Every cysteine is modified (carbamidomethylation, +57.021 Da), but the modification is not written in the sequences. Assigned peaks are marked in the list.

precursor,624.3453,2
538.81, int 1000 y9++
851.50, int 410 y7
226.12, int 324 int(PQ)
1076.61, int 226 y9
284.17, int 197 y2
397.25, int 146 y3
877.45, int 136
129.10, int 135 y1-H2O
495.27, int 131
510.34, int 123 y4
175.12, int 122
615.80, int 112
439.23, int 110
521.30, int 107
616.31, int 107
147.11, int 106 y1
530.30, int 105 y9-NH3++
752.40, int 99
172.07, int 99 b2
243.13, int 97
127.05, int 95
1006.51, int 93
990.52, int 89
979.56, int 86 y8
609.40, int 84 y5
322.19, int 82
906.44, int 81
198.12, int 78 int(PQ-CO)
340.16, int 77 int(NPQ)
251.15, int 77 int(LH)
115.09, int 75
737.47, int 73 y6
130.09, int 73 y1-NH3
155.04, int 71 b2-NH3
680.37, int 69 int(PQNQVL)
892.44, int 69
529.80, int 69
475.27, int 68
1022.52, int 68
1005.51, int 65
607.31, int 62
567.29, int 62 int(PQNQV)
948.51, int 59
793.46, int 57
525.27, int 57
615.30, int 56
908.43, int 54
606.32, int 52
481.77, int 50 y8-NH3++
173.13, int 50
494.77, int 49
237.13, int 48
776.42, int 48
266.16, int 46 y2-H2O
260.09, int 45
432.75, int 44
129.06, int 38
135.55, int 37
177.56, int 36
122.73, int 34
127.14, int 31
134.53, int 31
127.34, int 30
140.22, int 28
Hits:
1. GNPQNQVLLHK	high
Mods: none | Chemical formula: C54H90N18O16 | Share of listed intensity explained: 57% | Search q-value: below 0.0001 | Precursor neutral mass: 1246.676 Da | Order taken from the database: G1-N2

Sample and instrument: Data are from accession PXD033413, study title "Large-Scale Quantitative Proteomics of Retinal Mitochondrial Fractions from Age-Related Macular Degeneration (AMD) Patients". Species of origin: Homo sapiens. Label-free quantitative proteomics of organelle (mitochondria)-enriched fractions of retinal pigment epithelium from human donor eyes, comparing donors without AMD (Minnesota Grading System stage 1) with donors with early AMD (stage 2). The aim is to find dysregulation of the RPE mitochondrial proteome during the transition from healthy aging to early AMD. Cleavage enzyme: trypsin. MS/MS acquired on Orbitrap Fusion Lumos.